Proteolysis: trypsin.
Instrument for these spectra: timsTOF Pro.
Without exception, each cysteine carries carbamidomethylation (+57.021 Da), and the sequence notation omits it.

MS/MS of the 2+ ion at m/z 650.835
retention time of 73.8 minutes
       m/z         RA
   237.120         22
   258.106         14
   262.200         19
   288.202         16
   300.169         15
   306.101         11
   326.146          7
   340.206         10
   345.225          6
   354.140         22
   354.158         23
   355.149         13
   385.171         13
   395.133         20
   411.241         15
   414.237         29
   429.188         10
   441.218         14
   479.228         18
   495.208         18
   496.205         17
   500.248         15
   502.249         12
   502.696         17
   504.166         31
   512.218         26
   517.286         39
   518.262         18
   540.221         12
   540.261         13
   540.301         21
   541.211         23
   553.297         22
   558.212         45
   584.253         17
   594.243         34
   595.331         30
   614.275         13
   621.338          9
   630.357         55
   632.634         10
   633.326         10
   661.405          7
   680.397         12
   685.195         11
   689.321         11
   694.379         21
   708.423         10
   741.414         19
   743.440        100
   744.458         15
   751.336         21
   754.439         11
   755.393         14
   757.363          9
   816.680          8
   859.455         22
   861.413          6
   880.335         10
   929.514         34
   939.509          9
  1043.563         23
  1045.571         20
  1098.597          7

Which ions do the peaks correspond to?
y2 at 288.202; y5 at 630.357; y6 at 743.440; y7 at 929.514; y8 at 1043.563; b2 at 258.106; y4-NH3 at 500.248; b3-H2O at 354.140; b4-H2O at 540.221; b4-NH3 at 541.211; int(QNW) at 429.188

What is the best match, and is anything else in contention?
EQNWIINDIR (99%)

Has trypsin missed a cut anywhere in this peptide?
None.

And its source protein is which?
Ubiquinone biosynthesis O-methyltransferase, mitochondrial (coq3, O74421), residues 228 to 237.